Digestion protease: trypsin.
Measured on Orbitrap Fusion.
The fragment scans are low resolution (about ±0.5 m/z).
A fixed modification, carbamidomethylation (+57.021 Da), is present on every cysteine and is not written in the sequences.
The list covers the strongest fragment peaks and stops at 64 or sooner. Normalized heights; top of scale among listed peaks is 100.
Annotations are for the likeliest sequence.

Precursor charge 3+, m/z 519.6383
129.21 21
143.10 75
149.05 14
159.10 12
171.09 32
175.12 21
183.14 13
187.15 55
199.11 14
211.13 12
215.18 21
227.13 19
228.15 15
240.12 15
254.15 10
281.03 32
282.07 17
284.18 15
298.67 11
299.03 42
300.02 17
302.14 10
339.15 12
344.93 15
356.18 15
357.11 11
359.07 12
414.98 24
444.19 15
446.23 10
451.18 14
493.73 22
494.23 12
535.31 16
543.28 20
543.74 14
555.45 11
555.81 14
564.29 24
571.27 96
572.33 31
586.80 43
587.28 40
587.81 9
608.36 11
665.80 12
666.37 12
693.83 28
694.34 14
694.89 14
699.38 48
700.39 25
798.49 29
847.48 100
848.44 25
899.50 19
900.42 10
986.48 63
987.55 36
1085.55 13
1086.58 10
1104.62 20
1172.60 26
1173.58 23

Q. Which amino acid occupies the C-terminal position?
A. R (arginine).

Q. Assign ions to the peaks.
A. y(1)+ = 175.12, y(6)+ = 699.38, y(7)+ = 798.49, y(8)+ = 899.50, y(9)+ = 986.48, y(10)+ = 1085.55, y(10)++ = 543.74, y(11)+ = 1172.60, y(11)++ = 586.80, y(13)++ = 693.83, b(2)+ = 171.09, b(3)-H2O+ = 254.15, a(2)+ = 143.10, a(5)+ = 444.19, y(9)++ or b(10)++ = 493.73, y(5)+ or b(6)+ = 571.27, y(6)+ iso1 = 700.39, y(8)+ iso1 = 900.42, y(9)+ iso1 = 987.55, y(10)+ iso1 = 1086.58, y(11)+ iso1 = 1173.58

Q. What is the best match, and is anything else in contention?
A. AVTLSVSTVKPLGER (0.99)

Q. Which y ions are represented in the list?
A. y1, y6, y7, y8, y9, y10, y11 and y13.

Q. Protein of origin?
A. Co-chaperonin GroES (groES, Q10WQ5), residues 3 to 17.

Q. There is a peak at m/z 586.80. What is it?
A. m/z 586.80 is identified as y(11)++, representing the last 11 residues (SVSTVKPLGER), charge 2+.